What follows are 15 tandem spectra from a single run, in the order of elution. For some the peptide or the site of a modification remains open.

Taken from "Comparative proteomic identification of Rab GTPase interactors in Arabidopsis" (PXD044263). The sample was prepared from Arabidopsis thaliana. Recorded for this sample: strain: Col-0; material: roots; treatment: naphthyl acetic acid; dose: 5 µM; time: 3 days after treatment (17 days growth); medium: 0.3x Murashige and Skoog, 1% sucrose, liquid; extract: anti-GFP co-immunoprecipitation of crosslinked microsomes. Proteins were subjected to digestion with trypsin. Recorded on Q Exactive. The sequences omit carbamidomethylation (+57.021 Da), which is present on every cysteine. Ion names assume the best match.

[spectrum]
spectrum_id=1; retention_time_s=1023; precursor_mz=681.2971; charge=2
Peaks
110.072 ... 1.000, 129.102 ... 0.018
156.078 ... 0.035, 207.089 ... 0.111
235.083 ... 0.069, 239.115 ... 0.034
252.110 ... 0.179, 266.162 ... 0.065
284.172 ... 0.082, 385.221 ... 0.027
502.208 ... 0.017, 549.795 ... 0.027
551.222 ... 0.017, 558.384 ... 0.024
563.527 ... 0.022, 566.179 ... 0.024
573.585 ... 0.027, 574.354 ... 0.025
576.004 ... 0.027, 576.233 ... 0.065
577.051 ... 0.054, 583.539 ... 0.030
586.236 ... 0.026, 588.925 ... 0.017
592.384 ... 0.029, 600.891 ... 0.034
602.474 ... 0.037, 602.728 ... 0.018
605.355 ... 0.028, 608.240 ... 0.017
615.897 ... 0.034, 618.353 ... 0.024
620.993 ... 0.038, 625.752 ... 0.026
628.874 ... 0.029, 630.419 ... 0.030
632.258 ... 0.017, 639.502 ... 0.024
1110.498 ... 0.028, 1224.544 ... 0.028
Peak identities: no ion series assigned
Ranked matches: no confident match
Observed mass: 1360.580 Da

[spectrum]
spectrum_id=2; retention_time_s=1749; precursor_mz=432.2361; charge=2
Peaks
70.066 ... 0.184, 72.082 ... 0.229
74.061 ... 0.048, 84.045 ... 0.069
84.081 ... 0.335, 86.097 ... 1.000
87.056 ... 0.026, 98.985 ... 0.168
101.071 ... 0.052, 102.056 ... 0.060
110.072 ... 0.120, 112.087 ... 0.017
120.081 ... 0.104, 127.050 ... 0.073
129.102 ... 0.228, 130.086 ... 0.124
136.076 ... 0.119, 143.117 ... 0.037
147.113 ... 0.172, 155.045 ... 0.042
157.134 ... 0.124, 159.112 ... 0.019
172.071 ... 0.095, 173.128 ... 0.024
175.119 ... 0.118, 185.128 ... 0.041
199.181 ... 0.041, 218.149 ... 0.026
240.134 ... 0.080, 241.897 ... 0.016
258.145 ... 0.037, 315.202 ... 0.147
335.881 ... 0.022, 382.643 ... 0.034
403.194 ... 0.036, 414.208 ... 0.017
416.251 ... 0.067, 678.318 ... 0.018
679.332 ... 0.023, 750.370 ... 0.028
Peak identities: immonium P (70.066) | immonium T (74.061) | immonium K-NH3 (84.081) | immonium L/I (86.097) | immonium N (87.056) | y1-H2O (129.102) | y1-NH3 (130.086) | immonium Y (136.076) | y1 (147.113) | b2-NH3 (155.045) | b2 (172.071) | y2 (218.149) | y3 (315.202) | y4 (416.251)
Ranked matches:
- GNLYTPAK: fairly confident, 85%
Modified residues: none; Chemical formula: C39H62N10O12; Precursor error: +3.2 ppm; Intensity explained: 62%; Bond coverage: 5 of 7; Observed mass: 862.458 Da

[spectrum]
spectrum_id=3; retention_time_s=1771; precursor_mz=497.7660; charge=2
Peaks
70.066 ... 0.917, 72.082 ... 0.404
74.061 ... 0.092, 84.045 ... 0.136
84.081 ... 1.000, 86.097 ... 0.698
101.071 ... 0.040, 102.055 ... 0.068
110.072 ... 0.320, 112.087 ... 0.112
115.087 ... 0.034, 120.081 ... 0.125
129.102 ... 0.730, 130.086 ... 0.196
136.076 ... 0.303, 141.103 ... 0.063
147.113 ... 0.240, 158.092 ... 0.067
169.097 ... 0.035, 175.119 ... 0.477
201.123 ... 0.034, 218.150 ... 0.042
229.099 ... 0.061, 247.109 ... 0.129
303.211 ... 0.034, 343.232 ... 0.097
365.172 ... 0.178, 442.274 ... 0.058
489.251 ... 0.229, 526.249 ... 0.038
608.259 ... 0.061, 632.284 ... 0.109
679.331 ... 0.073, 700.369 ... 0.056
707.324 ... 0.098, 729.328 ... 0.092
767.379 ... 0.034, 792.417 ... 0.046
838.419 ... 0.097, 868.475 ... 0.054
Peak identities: immonium V (72.082) | immonium L/I (86.097) | immonium R-NH3 (112.087) | immonium Y (136.076) | y1-NH3 (158.092) | y1 (175.119) | p-NH3++ (489.251) | b5 (608.259) | a6 (679.331) | b6 (707.324) | y6 (767.379) | y7 (838.419)
Ranked matches:
- RACYGVLR: fairly confident, 85%
Modified residues: only the fixed ones; Chemical formula: C42H71N15O11S; Precursor error: -0.4 ppm; Intensity explained: 35%; Bond coverage: 5 of 7; Observed mass: 993.517 Da

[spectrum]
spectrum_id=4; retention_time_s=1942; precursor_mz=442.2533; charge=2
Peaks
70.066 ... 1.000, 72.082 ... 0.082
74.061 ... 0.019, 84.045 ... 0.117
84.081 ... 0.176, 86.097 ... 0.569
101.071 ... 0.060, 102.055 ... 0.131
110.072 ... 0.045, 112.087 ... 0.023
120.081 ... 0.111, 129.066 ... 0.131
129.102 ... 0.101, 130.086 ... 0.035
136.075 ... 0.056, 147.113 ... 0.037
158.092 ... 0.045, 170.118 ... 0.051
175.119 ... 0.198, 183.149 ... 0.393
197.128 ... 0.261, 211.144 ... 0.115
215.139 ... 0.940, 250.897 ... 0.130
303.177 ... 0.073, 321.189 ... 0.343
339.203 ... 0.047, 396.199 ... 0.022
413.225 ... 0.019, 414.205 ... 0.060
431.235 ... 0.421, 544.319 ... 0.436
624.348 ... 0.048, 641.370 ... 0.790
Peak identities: immonium P (70.066) | immonium E-H2O (84.045) | immonium L/I (86.097) | immonium Q (101.071) | a1 (102.055) | immonium R-NH3 (112.087) | y1-NH3 (158.092) | y1 (175.119) | internal-IP-CO (183.149) | internal-IP (211.144) | a2 (215.139) | y2 (303.177) | y5++ (321.189) | internal-PLQ (339.203) | y3-H2O (413.225) | y3-NH3 (414.205) | y3 (431.235) | y4 (544.319) | y5-NH3 (624.348) | y5 (641.370)
Ranked matches:
- EIPLQQR: fairly confident, 95%
Modified residues: none; Chemical formula: C38H66N12O12; Precursor error: -0.3 ppm; Intensity explained: 82%; Bond coverage: 5 of 6; Observed mass: 882.492 Da

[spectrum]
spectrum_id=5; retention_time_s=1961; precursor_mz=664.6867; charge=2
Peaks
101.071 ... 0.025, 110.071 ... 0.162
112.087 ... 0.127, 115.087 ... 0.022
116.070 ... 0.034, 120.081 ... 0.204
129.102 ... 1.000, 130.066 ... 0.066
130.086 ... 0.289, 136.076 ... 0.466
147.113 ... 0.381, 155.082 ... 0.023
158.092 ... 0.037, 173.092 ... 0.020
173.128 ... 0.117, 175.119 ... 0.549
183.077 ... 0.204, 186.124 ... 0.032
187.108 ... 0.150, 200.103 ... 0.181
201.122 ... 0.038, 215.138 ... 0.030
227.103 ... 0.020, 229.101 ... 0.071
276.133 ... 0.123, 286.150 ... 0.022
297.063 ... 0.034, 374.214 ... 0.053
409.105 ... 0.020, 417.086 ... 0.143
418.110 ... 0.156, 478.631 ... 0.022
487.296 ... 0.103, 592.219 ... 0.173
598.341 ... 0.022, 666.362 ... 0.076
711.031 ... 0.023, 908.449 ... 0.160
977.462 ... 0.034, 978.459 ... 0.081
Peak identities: no ion series assigned
Ranked matches: no reliable match
Observed mass: 1327.359 Da

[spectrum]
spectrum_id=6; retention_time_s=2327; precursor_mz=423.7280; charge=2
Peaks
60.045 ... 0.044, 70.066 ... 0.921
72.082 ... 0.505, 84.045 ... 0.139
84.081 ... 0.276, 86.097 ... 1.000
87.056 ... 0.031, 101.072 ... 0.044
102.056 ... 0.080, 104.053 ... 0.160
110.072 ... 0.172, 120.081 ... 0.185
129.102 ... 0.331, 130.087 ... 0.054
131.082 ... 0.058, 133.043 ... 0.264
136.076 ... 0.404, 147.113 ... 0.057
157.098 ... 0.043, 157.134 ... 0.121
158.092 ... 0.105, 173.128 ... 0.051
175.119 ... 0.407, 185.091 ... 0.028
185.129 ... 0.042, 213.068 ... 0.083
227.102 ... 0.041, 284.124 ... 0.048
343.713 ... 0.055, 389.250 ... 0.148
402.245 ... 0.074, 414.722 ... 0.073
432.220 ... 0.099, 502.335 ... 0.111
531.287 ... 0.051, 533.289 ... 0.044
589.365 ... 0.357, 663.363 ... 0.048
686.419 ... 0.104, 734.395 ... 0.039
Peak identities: immonium S (60.045) | immonium P (70.066) | immonium L/I (86.097) | a1 (133.043) | internal-PS-CO (157.098) | y1-NH3 (158.092) | y1 (175.119) | internal-PS (185.091) | y6++ (343.713) | y3 (389.250) | p-H2O++ (414.722) | y4 (502.335) | y5 (589.365) | y6 (686.419)
Ranked matches:
- CPSLTLR: fairly confident, 90%
Modified residues: only the fixed ones; Chemical formula: C35H63N11O11S; Precursor error: -1.7 ppm; Intensity explained: 53%; Bond coverage: 5 of 6; Observed mass: 845.441 Da

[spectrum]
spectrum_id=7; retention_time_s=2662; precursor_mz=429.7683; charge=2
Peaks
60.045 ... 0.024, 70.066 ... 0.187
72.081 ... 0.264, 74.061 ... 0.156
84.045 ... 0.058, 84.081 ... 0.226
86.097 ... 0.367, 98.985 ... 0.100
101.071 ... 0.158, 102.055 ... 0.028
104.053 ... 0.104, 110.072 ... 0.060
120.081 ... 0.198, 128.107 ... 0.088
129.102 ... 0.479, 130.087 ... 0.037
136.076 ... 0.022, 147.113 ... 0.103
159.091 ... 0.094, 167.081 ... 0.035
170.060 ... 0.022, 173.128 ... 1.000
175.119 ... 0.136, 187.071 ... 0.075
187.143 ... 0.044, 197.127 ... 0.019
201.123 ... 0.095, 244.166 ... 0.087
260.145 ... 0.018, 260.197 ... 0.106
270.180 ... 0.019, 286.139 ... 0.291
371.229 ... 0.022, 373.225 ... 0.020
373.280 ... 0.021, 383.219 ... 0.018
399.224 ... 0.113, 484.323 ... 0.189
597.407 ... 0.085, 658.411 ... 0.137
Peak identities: immonium S (60.045) | immonium V (72.081) | immonium K-NH3 (84.081) | immonium L/I (86.097) | y1-H2O (129.102) | y1-NH3 (130.087) | y1 (147.113) | b2 (187.071) | y2 (260.197) | b3 (286.139) | a4 (371.229) | y3 (373.280) | b4 (399.224)
Ranked matches:
- DAVLSLIK: fairly confident, 85%
Modified residues: none; Chemical formula: C39H71N9O12; Precursor error: -0.2 ppm; Intensity explained: 40%; Bond coverage: 6 of 7; Observed mass: 857.522 Da

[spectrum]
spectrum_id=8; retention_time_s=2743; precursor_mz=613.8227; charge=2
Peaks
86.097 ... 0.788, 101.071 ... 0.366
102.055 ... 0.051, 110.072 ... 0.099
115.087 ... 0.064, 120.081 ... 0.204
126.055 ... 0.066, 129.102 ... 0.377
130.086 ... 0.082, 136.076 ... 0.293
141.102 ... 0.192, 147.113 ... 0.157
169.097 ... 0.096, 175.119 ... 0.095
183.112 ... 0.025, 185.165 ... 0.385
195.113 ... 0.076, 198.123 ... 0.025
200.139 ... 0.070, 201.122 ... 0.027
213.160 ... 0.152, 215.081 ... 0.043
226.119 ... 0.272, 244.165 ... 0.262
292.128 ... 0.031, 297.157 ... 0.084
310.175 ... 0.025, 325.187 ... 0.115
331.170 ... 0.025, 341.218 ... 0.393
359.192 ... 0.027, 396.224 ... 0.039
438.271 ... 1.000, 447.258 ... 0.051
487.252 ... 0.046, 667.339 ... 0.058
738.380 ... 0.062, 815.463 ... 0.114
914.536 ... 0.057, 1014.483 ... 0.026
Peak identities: immonium L/I (86.097) | immonium Q (101.071) | immonium E (102.055) | immonium F (120.081) | y1-H2O (129.102) | y1-NH3 (130.086) | immonium Y (136.076) | y1 (147.113) | a2 (185.165) | b2 (213.160) | y3-NH3 (359.192) | y4-NH3 (487.252) | y5 (667.339) | y6 (738.380) | y8 (1014.483)
Ranked matches:
- IVEFAYQQTK: leaning, 70%
Observed mass: 1225.631 Da

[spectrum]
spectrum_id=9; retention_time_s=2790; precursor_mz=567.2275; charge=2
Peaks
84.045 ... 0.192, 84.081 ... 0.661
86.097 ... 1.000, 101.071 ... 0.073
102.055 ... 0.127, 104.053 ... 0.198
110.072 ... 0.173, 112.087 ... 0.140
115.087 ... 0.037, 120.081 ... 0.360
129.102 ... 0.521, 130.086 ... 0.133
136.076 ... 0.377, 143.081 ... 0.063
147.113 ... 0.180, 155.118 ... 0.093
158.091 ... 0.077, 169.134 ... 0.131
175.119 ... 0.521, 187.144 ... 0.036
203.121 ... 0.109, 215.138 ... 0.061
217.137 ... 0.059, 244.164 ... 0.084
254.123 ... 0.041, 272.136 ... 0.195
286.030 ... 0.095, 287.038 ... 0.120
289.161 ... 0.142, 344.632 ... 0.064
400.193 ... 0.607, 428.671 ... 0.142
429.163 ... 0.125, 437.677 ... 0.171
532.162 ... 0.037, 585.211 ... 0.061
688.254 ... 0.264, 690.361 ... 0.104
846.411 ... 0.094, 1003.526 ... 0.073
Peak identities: no ion series assigned
Ranked matches: none found
Observed mass: 1132.440 Da

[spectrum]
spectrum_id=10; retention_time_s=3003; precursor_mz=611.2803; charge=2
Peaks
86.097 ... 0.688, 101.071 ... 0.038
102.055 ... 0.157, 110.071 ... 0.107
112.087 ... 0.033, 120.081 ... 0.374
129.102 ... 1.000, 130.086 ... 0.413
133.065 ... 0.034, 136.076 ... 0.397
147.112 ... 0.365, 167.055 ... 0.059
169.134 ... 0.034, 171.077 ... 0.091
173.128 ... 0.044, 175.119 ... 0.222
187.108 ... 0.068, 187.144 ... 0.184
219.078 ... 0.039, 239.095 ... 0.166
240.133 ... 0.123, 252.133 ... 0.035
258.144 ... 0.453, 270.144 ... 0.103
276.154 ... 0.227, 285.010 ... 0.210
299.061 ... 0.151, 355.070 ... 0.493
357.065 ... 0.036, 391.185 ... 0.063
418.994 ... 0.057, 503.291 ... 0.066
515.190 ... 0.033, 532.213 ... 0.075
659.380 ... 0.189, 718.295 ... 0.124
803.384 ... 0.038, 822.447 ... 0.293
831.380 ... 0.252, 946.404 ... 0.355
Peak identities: immonium L/I (86.097) | immonium E (102.055) | immonium R-NH3 (112.087) | y1-H2O (129.102) | y1-NH3 (130.086) | y1 (147.112) | a2 (219.078) | y2-H2O (258.144) | y2 (276.154) | y3 (391.185) | b4-NH3 (515.190) | b4 (532.213) | b5 (718.295) | a6 (803.384) | b6 (831.380) | b7 (946.404)
Ranked matches:
- DMREWIDEK: fairly confident, 90%
Modified residues: none; Chemical formula: C52H80N14O18S; Precursor error: -2.9 ppm; Intensity explained: 55%; Bond coverage: 5 of 8; Observed mass: 1220.546 Da

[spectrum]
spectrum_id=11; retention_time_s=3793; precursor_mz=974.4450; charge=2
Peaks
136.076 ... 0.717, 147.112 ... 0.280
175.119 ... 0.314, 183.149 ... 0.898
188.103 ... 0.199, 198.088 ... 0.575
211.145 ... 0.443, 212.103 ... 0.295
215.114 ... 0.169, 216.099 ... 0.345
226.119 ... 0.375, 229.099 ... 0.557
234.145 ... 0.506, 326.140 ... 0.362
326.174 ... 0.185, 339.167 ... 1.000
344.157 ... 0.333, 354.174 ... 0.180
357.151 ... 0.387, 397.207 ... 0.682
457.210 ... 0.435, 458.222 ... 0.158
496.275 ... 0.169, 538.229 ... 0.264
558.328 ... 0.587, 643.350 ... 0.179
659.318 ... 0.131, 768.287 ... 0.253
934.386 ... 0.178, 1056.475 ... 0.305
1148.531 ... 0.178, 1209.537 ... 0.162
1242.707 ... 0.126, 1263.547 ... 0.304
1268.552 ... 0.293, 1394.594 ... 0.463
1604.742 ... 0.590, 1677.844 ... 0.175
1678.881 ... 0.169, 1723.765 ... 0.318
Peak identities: no ion series assigned
Ranked matches: none found
Observed mass: 1946.875 Da

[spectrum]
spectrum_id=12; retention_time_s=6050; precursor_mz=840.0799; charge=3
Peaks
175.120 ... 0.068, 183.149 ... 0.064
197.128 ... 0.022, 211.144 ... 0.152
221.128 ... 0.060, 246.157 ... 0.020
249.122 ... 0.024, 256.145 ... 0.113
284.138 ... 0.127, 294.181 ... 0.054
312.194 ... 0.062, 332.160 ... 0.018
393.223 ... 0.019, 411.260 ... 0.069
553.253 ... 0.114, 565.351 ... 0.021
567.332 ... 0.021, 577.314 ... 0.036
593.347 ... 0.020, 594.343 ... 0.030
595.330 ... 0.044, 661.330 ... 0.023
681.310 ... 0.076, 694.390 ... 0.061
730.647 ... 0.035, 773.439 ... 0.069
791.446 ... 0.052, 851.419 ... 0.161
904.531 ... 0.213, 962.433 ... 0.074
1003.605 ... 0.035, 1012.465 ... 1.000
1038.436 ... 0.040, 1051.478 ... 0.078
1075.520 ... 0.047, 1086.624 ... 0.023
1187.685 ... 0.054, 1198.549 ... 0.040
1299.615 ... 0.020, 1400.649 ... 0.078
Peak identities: no ion series assigned
Ranked matches: no reliable match
Observed mass: 2517.218 Da

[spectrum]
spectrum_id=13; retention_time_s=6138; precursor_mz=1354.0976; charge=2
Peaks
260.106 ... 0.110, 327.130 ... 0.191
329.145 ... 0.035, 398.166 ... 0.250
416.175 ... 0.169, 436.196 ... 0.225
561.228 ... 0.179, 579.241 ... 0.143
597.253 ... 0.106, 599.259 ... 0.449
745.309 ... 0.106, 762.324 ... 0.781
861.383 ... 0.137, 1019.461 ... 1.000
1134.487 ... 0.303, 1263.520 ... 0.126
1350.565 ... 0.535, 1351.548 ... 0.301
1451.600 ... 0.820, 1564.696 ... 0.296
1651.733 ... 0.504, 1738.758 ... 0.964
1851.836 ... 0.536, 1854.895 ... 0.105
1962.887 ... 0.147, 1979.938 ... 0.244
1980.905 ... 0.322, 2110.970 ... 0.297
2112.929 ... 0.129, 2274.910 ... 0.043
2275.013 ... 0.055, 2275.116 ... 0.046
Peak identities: no ion series assigned
Ranked matches: none found
Observed mass: 2706.181 Da

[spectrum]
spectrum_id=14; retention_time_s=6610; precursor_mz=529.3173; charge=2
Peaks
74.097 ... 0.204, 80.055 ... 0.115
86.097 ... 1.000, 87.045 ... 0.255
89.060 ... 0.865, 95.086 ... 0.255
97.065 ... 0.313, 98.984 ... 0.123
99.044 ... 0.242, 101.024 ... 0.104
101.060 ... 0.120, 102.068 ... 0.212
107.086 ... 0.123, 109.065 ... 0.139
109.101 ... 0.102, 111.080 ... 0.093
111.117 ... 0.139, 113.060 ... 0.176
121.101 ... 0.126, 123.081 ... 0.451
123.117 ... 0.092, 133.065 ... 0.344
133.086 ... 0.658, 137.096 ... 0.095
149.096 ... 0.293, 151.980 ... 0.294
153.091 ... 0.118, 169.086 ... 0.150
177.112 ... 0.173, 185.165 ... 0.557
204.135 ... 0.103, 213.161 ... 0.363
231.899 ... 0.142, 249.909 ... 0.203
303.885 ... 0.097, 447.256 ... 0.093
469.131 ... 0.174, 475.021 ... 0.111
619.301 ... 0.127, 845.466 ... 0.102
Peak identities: no ion series assigned
Ranked matches: none found
Observed mass: 1056.620 Da

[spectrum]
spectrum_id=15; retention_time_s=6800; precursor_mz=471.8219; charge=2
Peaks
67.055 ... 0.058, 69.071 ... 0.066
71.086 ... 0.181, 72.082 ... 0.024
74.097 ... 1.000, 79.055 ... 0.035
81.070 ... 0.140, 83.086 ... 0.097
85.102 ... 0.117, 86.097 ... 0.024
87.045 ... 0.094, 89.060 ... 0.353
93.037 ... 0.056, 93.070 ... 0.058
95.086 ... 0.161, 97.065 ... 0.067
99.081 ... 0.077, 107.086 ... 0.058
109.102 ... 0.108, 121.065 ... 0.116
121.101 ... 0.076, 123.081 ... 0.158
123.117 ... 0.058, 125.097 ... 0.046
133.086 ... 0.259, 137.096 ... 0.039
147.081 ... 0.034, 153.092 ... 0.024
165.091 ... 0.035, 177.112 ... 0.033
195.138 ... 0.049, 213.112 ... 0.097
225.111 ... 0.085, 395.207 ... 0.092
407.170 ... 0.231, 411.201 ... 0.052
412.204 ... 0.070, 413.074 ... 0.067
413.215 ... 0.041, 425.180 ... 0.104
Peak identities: no ion series assigned
Ranked matches: no reliable match
Observed mass: 941.629 Da